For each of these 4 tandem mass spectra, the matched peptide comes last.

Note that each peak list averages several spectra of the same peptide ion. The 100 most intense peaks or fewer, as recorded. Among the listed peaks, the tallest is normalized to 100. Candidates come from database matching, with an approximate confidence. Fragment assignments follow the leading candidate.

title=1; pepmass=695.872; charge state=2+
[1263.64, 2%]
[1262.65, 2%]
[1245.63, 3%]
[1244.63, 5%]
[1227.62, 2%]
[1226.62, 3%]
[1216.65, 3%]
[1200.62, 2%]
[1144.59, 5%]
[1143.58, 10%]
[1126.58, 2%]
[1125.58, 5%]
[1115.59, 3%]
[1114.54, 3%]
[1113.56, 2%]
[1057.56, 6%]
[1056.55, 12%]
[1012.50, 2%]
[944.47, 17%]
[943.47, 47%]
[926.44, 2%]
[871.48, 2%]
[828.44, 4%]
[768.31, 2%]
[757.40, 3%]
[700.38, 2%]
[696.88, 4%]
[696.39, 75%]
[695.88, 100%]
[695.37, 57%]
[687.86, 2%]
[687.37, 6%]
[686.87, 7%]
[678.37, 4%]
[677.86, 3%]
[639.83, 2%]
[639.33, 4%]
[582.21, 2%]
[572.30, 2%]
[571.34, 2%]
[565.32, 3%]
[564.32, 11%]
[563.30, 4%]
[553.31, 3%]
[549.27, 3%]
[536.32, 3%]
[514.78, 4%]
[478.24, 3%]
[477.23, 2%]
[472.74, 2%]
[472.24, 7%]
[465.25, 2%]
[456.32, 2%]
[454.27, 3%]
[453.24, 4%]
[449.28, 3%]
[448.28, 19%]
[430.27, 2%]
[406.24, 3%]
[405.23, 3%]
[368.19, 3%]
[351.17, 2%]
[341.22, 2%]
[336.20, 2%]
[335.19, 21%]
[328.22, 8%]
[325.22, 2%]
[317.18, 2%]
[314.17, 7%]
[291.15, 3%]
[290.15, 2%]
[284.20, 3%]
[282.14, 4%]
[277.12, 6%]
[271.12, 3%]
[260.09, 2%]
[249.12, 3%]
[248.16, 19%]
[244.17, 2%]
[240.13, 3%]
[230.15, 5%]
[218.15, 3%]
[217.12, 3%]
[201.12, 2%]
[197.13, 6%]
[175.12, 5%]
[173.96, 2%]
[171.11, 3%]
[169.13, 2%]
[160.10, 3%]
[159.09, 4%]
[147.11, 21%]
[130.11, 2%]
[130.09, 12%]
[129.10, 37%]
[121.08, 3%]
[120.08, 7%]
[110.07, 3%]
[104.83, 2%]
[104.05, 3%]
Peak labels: 147.11 -> y1 +K | 248.16 -> y2 +T | 335.19 -> y3 +S | 448.28 -> y4 +I | 563.30 -> y5 +D | 639.33 -> y11^2+ | 171.11 -> b2 +LG | 284.20 -> b3 +L | 571.34 -> b5 +MR | 700.38 -> b6 +E | 828.44 -> b7 +Q | 943.47 -> b8 +D | 472.24 -> b8^2+ | 1056.55 -> b9 +I | 1143.58 -> b10 +S | 572.30 -> b10^2+ | 1244.63 -> b11 +T | 129.10 -> y1-H2O | 130.09 -> y1-NH3 | 230.15 -> y2-H2O | 317.18 -> y3-H2O | 430.27 -> y4-H2O | 926.44 -> b8-NH3 | 1125.58 -> b10-H2O | 1226.62 -> b11-H2O | 1115.59 -> a10 | 1216.65 -> a11 | 686.87 -> prec-H2O^2+ | 695.88 -> prec^2+ | 201.12 -> internal-IS | 104.05 -> imm M | 130.11 -> y1-H2O iso1 | 336.20 -> y3 iso1 | 449.28 -> y4 iso1 | 472.74 -> b8^2+ iso1 | 639.83 -> y11^2+ iso1 | 687.37 -> prec-H2O^2+ iso1 | 687.86 -> prec-H2O^2+ iso2 | 696.39 -> prec^2+ iso1 | 944.47 -> b8 iso1 | 1057.56 -> b9 iso1 | 1126.58 -> b10-H2O iso1 | 1144.59 -> b10 iso1 | 1227.62 -> b11-H2O iso1 | 1245.63 -> b11 iso1
Match: LGLMREQDISTK (99%)

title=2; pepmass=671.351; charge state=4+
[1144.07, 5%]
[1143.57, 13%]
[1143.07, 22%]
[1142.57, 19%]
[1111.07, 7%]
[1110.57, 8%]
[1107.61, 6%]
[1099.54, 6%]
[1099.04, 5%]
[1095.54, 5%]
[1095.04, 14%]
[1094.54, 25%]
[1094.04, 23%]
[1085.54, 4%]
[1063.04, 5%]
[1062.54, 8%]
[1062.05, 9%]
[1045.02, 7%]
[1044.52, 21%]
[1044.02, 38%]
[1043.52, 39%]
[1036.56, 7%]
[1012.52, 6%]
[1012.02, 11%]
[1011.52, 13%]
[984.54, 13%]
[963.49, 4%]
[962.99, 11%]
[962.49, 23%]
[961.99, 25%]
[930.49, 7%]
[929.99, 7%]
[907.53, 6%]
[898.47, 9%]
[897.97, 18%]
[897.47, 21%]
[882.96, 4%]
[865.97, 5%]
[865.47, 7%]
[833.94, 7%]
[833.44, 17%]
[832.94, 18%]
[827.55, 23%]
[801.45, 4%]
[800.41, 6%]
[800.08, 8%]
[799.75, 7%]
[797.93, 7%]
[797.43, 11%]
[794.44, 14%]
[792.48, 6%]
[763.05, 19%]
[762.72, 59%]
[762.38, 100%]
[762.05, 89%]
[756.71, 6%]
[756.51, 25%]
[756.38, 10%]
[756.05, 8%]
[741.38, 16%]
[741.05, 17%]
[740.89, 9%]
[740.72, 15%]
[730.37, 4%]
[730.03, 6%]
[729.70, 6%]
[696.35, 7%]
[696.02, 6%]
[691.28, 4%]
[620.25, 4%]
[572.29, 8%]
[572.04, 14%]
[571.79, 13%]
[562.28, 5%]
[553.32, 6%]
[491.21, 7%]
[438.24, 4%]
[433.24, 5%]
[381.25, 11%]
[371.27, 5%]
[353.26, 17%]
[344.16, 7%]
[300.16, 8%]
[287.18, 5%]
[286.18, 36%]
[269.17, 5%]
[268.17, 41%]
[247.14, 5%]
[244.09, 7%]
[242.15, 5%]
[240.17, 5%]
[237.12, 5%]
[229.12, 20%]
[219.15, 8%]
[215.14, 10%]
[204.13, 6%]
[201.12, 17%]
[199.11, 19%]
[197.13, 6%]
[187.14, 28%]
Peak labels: 204.13 -> y2 +GK | 433.24 -> y5 +ASA | 562.28 -> y6 +E | 740.89 -> y14^2+ | 797.43 -> y15^2+ +I | 832.94 -> y16^2+ +A | 897.47 -> y17^2+ +E | 961.99 -> y18^2+ +E | 1043.52 -> y19^2+ +Y | 696.02 -> y19^3+ | 1094.04 -> y20^2+ +T | 729.70 -> y20^3+ | 1142.57 -> y21^2+ +P | 762.05 -> y21^3+ | 799.75 -> y22^3+ +L | 286.18 -> b3 +LAT | 865.47 -> y17-CH4SO^2+ | 929.99 -> y18-CH4SO^2+ | 1011.52 -> y19-CH4SO^2+ | 1062.05 -> y20-CH4SO^2+ | 1110.57 -> y21-CH4SO^2+ | 268.17 -> b3-H2O | 381.25 -> b4-H2O | 187.14 -> internal-TL-CO | 197.13 -> internal-TL-H2O | 199.11 -> internal-PT | 215.14 -> internal-TL | 491.21 -> internal-PTYE | 620.25 -> internal-PTYEE | 269.17 -> b3-H2O iso1 | 287.18 -> b3 iso1 | 696.35 -> y19^3+ iso1 | 730.03 -> y20^3+ iso1 | 730.37 -> y20^3+ iso2 | 762.38 -> y21^3+ iso1 | 762.72 -> y21^3+ iso2 | 763.05 -> y21^3+ iso3 | 797.93 -> y15^2+ iso1 | 800.08 -> y22^3+ iso1 | 800.41 -> y22^3+ iso2 | 833.44 -> y16^2+ iso1 | 833.94 -> y16^2+ iso2 | 865.97 -> y17-CH4SO^2+ iso1 | 897.97 -> y17^2+ iso1 | 898.47 -> y17^2+ iso2 | 930.49 -> y18-CH4SO^2+ iso1 | 962.49 -> y18^2+ iso1 | 962.99 -> y18^2+ iso2 | 963.49 -> y18^2+ iso3 | 1012.02 -> y19-CH4SO^2+ iso1 | 1012.52 -> y19-CH4SO^2+ iso2 | 1044.02 -> y19^2+ iso1 | 1044.52 -> y19^2+ iso2 | 1045.02 -> y19^2+ iso3 | 1062.54 -> y20-CH4SO^2+ iso1 | 1063.04 -> y20-CH4SO^2+ iso2 | 1094.54 -> y20^2+ iso1 | 1095.04 -> y20^2+ iso2 | 1095.54 -> y20^2+ iso3 | 1111.07 -> y21-CH4SO^2+ iso1 | 1143.07 -> y21^2+ iso1 | 1143.57 -> y21^2+ iso2 | 1144.07 -> y21^2+ iso3
Match: LATLPTYEEAIARLM[Oxidation]ATMKEASAGK (95%)

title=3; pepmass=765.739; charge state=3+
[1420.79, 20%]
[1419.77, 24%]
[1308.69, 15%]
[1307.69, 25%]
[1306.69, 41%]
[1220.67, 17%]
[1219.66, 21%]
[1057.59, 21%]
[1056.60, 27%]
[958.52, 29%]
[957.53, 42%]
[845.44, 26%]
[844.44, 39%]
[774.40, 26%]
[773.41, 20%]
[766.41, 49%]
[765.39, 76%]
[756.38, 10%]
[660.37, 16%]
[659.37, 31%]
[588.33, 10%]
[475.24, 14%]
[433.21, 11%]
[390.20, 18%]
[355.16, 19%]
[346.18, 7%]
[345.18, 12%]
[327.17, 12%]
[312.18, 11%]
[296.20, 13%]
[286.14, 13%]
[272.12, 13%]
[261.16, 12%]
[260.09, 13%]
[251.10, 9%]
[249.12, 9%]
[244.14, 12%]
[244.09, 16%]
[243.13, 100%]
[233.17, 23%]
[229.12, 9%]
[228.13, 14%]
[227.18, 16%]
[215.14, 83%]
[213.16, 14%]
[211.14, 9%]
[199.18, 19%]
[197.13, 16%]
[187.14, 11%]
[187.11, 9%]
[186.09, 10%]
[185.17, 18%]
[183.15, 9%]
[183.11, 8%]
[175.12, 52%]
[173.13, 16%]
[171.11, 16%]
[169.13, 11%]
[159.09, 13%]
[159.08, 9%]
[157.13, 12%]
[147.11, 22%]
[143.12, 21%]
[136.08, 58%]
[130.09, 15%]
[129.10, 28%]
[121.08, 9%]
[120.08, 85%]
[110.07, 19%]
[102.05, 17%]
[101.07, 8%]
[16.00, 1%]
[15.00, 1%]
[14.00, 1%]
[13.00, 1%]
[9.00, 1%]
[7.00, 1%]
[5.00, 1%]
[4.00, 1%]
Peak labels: 175.12 -> y1 +R | 312.18 -> y2 +H | 475.24 -> y3 +Y | 588.33 -> y4 +L | 659.37 -> y5 +A | 243.13 -> b2 +LE | 390.20 -> b3 +F | 215.14 -> a2 | 143.12 -> internal-LG-CO | 171.11 -> internal-LG | 185.17 -> internal-VI-CO | 199.18 -> internal-IL-CO | 213.16 -> internal-VI | 227.18 -> internal-IL | 233.17 -> internal-FL-CO | 251.10 -> internal-SY | 260.09 -> internal-GDS | 261.16 -> internal-FL | 286.14 -> internal-LGD | 433.21 -> internal-FLGD | 102.05 -> imm E | 110.07 -> imm H | 120.08 -> imm F | 136.08 -> imm Y | 121.08 -> imm F iso1 | 244.14 -> b2 iso1 | 660.37 -> y5 iso1
Match: LEFLGDSILSYVIAN[Deamidated]ALYHR (90%)

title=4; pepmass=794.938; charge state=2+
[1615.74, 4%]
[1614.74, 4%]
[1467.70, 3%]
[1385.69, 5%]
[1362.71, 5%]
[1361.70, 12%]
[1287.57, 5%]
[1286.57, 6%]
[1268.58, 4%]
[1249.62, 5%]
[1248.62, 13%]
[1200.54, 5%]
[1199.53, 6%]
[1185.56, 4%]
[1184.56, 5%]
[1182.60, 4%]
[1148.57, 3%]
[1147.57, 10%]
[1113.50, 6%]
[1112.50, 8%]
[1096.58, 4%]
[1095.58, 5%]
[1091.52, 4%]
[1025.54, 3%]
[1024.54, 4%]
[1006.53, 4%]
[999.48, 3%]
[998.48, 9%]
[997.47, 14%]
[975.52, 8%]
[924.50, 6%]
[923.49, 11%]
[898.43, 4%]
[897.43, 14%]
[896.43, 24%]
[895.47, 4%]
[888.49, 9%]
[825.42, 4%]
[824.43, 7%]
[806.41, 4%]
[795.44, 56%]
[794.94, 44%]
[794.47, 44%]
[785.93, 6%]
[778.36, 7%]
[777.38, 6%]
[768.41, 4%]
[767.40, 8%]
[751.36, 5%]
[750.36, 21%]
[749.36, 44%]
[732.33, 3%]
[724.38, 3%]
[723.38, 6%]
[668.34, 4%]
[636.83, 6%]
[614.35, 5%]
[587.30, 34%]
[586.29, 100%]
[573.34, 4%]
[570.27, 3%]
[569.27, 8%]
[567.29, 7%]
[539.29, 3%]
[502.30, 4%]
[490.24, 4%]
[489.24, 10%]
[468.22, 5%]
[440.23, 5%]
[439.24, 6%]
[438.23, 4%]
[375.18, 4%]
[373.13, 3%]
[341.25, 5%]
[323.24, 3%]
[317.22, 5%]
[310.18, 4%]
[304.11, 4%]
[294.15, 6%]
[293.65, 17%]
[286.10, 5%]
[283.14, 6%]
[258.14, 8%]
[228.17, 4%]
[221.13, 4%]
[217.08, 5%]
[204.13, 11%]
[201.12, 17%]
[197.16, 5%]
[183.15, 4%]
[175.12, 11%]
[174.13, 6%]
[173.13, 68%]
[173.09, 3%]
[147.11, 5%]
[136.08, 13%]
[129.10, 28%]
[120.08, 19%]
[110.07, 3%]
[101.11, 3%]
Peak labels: 147.11 -> y1 +K | 204.13 -> y2 +G | 317.22 -> y3 +L | 502.30 -> y5 +NA | 573.34 -> y6 +A | 888.49 -> y9 +PFA | 975.52 -> y10 +S | 1147.57 -> y12 +GD | 1248.62 -> y13 +T | 1361.70 -> y14 +L | 228.17 -> b2 +KV | 341.25 -> b3 +L | 614.35 -> b6 +TGD | 636.83 -> b13^2+ | 129.10 -> y1-H2O | 323.24 -> b3-H2O | 101.11 -> a1 | 785.93 -> prec-H2O^2+ | 794.94 -> prec^2+ | 120.08 -> imm F | 795.44 -> prec^2+ iso1 | 1148.57 -> y12 iso1 | 1249.62 -> y13 iso1 | 1362.71 -> y14 iso1
Match: KVLTGDSPFAANALGK (99%)

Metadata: Sample from Escherichia coli. Spectra were acquired by HCD fragmentation.